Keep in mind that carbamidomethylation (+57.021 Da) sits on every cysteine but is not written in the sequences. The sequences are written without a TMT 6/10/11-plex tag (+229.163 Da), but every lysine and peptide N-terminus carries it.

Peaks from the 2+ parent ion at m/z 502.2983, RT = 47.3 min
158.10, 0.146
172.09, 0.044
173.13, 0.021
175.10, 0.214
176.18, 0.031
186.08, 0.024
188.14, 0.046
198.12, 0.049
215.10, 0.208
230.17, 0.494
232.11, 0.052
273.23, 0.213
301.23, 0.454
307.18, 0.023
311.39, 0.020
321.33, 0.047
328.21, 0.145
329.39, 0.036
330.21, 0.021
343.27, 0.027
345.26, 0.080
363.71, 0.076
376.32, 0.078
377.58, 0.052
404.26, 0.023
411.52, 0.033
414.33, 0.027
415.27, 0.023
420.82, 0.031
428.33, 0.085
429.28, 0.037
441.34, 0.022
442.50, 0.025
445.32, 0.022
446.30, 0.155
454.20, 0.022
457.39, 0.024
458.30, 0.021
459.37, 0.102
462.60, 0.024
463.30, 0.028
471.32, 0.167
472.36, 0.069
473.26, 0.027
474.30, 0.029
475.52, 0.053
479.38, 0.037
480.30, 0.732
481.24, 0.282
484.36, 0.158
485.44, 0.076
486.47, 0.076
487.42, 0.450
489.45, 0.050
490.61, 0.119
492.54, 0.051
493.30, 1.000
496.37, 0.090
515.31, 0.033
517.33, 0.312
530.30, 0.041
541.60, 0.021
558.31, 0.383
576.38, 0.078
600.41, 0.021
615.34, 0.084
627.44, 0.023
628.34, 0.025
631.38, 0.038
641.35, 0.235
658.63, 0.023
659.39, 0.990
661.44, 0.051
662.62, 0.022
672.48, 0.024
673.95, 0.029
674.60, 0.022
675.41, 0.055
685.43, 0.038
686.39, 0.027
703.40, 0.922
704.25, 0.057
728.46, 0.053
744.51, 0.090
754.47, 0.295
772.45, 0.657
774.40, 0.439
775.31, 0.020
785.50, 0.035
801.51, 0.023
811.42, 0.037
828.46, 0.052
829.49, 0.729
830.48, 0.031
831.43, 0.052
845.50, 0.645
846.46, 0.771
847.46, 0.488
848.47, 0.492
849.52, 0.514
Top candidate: AWATIGR
Reliability: 99%
Mods: only the fixed ones
Molecular formula: C43[13C]4H75N12[15N]O11
Theoretical neutral mass: 1002.5814 Da
Error: +0.7 ppm
Share of listed intensity explained: 51%
Bond coverage: 6 of 6
Protein: Tonsoku-like protein (TONSL, Q96HA7)
Organism: Homo sapiens
Observed mass: 1002.582 Da
Ion assignments:
158.10 y1-NH3
175.10 y1
215.10 y2-NH3
232.11 y2
273.23 a1
301.23 b1
328.21 y3-NH3
345.26 y3
428.33 y4-H2O
446.30 y4
459.37 a2
487.42 b2
493.30 precursor-H2O++
517.33 y5
530.30 a3
558.31 b3
641.35 b4-H2O
659.39 b4
685.43 y6-H2O
703.40 y6
704.25 y6 13C
744.51 a5
754.47 b5-H2O
772.45 b5
829.49 b6
830.48 b6 13C

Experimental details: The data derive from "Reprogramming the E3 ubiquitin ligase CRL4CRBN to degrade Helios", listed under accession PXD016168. Material from Homo sapiens was analysed. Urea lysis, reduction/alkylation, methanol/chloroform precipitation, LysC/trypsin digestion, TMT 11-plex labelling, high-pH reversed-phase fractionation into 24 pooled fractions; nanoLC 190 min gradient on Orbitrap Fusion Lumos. Conditions of this sample: run type: fraction series; strain: Jurkat; material: cells; health: T-cell acute lymphoblastic leukemia cell line; time: 4 hours; tmt channels: vehicle (DMSO) x3, ALV1 1 µM, ALV2 1 µM; fraction: 3. Digestion of the proteins employed trypsin. Instrument: Orbitrap Fusion Lumos, CID. The fragment scans are low resolution (about ±0.5 m/z).